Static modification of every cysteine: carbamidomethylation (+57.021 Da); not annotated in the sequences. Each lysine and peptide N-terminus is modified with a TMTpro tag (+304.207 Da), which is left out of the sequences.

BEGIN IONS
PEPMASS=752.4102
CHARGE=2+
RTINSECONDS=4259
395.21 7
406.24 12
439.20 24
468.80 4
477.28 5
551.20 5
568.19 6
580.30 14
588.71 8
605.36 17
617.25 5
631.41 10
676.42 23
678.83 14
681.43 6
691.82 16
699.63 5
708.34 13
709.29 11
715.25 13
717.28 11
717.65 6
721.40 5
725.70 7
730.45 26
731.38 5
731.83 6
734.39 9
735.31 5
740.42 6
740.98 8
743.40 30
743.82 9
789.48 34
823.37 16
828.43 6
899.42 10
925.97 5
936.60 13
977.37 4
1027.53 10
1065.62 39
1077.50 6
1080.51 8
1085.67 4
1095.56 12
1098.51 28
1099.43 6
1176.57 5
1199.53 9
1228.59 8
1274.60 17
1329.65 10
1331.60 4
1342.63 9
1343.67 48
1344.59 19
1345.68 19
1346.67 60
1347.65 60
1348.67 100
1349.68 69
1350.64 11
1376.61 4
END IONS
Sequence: TAQAIFEYTR
Certainty: 99%
Modifications: only the fixed ones
Calculated mass: 1502.8054 Da
Cleavages seen: 9 of 9
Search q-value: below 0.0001
Protein's organism: Streptomyces formicae
Fragment annotation: 406.24 b1, 439.20 y3, 477.28 b2, 551.20 y4-NH3, 568.19 y4, 605.36 b3, 676.42 b4, 715.25 y5, 743.40 parent-H2O++, 789.48 b5, 828.43 y6, 899.42 y7, 936.60 b6, 1027.53 y8, 1065.62 b7, 1080.51 y9-H2O, 1098.51 y9, 1099.43 y9 isotope, 1228.59 b8, 1329.65 b9

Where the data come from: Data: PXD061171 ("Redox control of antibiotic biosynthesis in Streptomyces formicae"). Organism: Streptomyces formicae. The sample: material: whole-cell biomass; medium: SFM agar; time: 5 days growth. The digestion used trypsin. Acquired on Orbitrap Eclipse with CID. Fragment masses are of low resolution, good to about 0.5 m/z.